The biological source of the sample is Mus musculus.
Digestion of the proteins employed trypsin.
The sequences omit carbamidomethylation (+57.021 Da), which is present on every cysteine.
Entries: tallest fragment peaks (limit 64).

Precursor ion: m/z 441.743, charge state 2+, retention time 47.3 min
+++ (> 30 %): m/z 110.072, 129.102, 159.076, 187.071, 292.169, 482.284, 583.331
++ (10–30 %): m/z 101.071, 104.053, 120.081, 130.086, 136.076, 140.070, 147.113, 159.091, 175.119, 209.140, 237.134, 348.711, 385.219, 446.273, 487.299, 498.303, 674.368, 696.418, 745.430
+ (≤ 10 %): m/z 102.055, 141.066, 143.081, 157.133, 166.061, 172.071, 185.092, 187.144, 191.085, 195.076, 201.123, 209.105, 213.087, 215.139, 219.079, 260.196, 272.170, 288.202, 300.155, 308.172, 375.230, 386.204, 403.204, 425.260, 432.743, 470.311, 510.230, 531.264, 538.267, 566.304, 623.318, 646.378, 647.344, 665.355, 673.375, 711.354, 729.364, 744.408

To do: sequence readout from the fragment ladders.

At charge 2+, a precursor m/z of 441.743 gives a neutral mass of 881.471 Da.

y ions: C-terminus first, starting mass water plus a proton (19.018):
y1 175.119: +156.101 = R
y2 288.202: +113.083 = L/I
y3 425.260: +137.058 = H
y4 482.284: +57.024 = G
y5 583.331: +101.047 = T
y6 696.418: +113.087 = L/I
Going from the last y ion to the whole peptide (MH+): 186.06 = possibly W, or A + D, or E + G

b fragments, read from the N-terminus, starting with one proton (1.007):
b ion 187.071: +186.064 = possibly W, or A + D, or E + G
b ion 300.155: +113.084 = L/I

These singly charged ions give only part of the sequence: <186.064>LTGHLR. Each L may be isoleucine.

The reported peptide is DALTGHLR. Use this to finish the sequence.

DA weighs 186.064, for the gap of 186.064.
Peptide mass: 881.472 Da (calculated).

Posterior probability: 99%
Assigned peaks:
  110.072 Imm-H
  159.076 a2
  175.119 y1
  187.071 b2
  187.144 int. LT-CO
  215.139 int. LT
  288.202 y2
  292.169 y5++
  300.155 b3
  308.172 int. GHL
  348.711 y6++
  425.260 y3
  432.743 precursor-H2O++
  482.284 y4
  566.304 y5-NH3
  583.331 y5
  696.418 y6